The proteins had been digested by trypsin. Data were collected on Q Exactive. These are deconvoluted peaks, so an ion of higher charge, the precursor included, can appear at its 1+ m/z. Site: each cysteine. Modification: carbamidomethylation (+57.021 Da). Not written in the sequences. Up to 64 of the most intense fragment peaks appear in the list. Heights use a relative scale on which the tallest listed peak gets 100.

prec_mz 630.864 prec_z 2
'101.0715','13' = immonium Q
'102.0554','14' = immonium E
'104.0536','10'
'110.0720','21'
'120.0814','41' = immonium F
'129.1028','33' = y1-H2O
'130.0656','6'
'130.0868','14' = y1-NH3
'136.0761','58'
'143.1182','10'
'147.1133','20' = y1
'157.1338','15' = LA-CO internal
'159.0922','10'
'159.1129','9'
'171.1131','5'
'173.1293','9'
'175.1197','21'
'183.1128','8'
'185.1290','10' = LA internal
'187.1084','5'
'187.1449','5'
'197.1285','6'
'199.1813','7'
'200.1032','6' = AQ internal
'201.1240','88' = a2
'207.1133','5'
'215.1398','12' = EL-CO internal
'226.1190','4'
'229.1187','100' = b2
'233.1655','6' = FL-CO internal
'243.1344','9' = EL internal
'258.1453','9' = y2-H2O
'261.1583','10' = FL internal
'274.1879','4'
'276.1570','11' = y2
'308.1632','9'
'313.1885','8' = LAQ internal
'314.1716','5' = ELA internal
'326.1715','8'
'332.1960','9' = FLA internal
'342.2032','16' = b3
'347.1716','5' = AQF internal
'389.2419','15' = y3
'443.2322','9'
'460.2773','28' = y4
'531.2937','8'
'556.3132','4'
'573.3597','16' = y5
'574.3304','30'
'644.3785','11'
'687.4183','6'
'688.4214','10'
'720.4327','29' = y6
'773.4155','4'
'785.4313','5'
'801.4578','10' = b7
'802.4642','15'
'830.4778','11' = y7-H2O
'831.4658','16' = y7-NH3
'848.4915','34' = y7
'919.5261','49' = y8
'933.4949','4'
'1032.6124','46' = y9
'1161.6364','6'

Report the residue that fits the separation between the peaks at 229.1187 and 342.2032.
The two peaks differ by 113.0845; this matches leucine or isoleucine (L/I), residue mass 113.0841.

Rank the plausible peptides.
#1 VELAQFLALEK	99%

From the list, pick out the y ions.
y1, y2, y3, y4, y5, y6, y7, y8 and y9.

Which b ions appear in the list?
b2, b3 and b7.